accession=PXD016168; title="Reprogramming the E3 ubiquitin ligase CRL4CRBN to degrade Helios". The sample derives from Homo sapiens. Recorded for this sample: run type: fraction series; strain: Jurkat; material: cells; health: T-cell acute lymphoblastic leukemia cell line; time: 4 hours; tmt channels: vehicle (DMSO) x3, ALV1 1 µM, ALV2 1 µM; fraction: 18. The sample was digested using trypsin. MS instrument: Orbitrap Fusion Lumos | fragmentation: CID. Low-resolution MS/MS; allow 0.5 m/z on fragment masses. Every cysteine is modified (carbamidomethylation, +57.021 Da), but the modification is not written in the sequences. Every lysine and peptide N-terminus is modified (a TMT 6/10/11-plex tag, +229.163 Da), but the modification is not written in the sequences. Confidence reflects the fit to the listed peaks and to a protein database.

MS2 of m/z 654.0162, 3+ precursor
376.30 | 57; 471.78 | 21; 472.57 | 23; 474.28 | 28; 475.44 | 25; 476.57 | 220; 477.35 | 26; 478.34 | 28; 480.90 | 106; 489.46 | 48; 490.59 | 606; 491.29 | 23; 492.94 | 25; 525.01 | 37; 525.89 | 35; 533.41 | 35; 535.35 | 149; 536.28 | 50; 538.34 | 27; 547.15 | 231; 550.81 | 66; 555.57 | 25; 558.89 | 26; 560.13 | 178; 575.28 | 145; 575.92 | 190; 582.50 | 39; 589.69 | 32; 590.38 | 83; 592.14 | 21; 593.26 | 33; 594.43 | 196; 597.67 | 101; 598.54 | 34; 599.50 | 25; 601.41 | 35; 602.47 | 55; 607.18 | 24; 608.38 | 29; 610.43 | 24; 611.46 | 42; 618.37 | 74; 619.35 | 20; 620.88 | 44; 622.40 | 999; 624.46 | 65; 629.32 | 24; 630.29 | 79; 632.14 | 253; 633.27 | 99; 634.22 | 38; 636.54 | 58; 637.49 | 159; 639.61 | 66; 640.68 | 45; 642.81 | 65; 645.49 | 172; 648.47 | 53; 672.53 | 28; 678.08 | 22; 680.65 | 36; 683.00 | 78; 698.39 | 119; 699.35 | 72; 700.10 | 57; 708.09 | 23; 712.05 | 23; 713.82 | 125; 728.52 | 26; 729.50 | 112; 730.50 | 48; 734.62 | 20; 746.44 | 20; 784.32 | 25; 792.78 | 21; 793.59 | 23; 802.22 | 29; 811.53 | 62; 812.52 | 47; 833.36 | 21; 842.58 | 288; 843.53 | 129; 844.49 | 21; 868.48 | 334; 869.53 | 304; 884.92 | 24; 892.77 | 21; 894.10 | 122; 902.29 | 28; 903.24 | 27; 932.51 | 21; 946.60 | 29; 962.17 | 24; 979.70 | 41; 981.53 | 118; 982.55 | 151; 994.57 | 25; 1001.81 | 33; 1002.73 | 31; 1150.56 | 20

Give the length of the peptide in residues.
The peptide is 15 residues long.

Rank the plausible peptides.
* ELEQLHLGLYGTSDR: 0.99

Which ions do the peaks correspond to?
mz,ion
478.34,y4
490.59,b6++
535.35,y5
536.28,y5 isotope
547.15,b7++
560.13,y10++
575.28,b8++
601.41,b3
632.14,b9++
698.39,y6
713.82,b10++
729.50,b4
730.50,b4 isotope
811.53,y7
842.58,b5
843.53,b5 isotope
868.48,y8
979.70,b6
981.53,y9

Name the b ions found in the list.
b3, b4, b5, b6, b7, b8, b9 and b10.